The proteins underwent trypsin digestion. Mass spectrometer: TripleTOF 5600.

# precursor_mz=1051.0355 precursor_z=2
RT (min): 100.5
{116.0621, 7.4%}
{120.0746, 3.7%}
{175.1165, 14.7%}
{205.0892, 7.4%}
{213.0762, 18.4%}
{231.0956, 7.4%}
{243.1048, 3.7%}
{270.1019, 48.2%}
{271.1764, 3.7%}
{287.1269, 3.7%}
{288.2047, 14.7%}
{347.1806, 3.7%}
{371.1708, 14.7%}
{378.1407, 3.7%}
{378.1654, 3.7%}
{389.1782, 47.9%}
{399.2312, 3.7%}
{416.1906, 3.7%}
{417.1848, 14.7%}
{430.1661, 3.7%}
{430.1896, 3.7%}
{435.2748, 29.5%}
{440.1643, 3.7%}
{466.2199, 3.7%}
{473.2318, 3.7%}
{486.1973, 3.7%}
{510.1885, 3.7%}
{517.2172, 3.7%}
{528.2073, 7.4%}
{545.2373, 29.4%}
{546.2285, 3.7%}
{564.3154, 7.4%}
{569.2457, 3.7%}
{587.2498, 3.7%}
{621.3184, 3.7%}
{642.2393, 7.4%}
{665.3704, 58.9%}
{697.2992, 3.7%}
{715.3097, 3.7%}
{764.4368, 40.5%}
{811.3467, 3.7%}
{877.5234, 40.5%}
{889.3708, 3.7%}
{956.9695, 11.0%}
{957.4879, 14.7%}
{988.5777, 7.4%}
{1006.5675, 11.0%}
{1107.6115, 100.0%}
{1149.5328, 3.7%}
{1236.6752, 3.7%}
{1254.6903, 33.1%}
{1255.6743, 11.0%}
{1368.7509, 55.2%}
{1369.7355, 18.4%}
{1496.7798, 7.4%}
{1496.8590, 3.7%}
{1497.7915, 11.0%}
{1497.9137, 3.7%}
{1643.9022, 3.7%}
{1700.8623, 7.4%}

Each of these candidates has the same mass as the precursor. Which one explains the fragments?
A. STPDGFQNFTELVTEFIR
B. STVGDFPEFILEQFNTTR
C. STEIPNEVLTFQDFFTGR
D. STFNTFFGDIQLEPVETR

Answer: A
Matched b and y fragment ions: 13 for A, 2 for B, 2 for C and 2 for D.

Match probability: 0.99
Peak annotations: y1 at 175.1165; y2 at 288.2047; y3 at 435.2748; y4 at 564.3154; y5 at 665.3704; y6 at 764.4368; y7 at 877.5234; y8 at 1006.5675; y9 at 1107.6115; y10 at 1254.6903; y11 at 1368.7509; y12 at 1496.7798; y14 at 1700.8623; y16++ at 956.9695; y2-NH3 at 271.1764; y10-H2O at 1236.6752; b6-H2O at 587.2498; b7-H2O at 715.3097; internal FTE at 378.1654; internal PDGFQ at 545.2373; y12 isotope at 1497.7915